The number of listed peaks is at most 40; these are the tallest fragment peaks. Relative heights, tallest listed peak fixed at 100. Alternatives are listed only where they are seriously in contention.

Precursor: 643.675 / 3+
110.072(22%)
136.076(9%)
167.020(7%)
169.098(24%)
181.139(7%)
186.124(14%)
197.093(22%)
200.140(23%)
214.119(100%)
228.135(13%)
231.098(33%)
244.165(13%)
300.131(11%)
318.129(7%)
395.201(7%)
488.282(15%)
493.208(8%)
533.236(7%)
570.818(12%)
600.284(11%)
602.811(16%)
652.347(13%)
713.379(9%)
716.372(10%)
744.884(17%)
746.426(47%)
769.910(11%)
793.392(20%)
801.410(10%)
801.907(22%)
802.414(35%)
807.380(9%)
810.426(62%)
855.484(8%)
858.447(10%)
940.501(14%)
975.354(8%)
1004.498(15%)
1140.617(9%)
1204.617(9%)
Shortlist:
1) VNINGGAVSLGHPIGM(+15.99)SGAR(+6.02): 0.99
Calculated monoisotopic mass: 1927.9994 Da | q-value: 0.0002 | Organism: Homo sapiens | Observed mass: 1928.003 Da
Fragment annotation: 110.072 imm. H; 181.139 y1; 186.124 a2; 197.093 b2-NH3; 200.140 NI-CO internal; 214.119 b2; 228.135 NI internal; 300.131 NGGA internal; 395.201 SLGH internal; 600.284 y6; 602.811 y12²⁺; 652.347 y13²⁺; 713.379 y7; 716.372 y15²⁺; 744.884 y16²⁺; 746.426 y8-CH4SO; 769.910 y17-CH4SO²⁺; 793.392 y8-NH3; 801.907 y17²⁺; 802.414 y17²⁺ isotope; 810.426 y8; 858.447 y18²⁺; 940.501 y10-CH4SO; 1004.498 y10; 1140.617 y12-CH4SO; 1204.617 y12

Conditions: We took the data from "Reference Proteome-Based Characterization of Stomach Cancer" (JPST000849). Sampled organism(s): Homo sapiens. Sample conditions: strain: SNU-1; material: cells; health: stomach cancer; fraction: fraction 7. Protease: trypsin. Spectra from Q Exactive, fragmentation method HCD.